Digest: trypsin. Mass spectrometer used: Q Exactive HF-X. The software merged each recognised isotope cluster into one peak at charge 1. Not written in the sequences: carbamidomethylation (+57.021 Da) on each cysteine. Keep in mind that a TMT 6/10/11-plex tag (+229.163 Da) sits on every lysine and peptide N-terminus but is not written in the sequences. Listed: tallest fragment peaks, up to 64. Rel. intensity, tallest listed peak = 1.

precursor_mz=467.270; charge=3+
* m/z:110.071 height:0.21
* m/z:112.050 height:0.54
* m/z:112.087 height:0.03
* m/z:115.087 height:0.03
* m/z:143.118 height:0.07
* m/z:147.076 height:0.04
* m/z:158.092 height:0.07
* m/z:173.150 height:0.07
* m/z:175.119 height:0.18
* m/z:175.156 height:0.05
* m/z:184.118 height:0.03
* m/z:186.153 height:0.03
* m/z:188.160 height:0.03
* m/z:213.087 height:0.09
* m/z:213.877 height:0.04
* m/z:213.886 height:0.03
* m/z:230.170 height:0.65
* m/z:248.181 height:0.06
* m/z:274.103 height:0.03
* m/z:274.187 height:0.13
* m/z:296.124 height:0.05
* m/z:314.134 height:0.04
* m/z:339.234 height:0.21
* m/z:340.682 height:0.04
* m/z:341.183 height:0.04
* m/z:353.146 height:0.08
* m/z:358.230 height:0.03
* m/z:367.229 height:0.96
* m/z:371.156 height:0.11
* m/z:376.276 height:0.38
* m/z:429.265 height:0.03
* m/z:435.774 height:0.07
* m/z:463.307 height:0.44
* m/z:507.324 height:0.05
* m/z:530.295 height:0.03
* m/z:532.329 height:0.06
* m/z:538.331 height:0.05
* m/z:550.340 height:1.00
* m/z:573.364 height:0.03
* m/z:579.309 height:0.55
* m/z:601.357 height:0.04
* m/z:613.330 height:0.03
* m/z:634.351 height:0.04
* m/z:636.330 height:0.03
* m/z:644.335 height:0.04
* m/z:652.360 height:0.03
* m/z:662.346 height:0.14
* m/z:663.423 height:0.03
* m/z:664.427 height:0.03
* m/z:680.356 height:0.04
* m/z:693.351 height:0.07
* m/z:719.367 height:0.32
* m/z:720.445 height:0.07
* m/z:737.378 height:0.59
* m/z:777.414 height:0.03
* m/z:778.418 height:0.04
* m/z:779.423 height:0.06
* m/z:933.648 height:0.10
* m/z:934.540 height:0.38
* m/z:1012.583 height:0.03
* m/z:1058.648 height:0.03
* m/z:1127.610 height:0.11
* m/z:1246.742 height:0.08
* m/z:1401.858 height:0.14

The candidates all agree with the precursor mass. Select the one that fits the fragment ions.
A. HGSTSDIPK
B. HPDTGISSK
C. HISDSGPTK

The answer is B.

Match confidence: near certain
Peak annotations: 110.071 = immonium H, 184.118 = b1++, 213.087 = internal PD, 230.170 = cleaved tag, 274.103 = internal DTG, 296.124 = internal PDT-H2O, 314.134 = internal PDT, 339.234 = a1+, 340.682 = b4++, 367.229 = b1+, 371.156 = internal PDTG, 376.276 = y1+, 463.307 = y2+, 532.329 = y3-H2O+, 550.340 = y3+, 579.309 = b3+, 652.360 = a4+, 662.346 = b4-H2O+, 663.423 = y4+, 680.356 = b4+, 719.367 = b5-H2O+, 720.445 = y5+, 737.378 = b5+